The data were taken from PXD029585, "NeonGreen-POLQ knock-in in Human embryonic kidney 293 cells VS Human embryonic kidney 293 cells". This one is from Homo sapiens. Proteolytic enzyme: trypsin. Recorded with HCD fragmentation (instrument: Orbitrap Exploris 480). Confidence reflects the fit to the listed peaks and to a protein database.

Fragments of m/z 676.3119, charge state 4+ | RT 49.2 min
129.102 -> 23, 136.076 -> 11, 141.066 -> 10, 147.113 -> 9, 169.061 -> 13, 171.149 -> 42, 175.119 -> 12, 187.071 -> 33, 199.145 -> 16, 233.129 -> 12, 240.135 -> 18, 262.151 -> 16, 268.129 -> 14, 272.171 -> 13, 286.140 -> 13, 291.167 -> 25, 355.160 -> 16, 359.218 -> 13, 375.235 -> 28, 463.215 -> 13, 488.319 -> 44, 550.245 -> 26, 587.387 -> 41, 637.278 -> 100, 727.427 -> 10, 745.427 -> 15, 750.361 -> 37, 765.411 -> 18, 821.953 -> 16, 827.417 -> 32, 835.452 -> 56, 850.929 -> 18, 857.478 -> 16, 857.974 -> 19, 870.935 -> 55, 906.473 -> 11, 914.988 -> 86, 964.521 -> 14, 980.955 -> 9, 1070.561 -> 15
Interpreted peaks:
* 147.11 = y1 +K
* 129.10 = y1-H2O
* 141.07 = b2-H2O
* 136.08 = imm. Y
What it could be:
1) GTELSGASSFDDTNEKFYDSHPVAK	60%
2) other	40%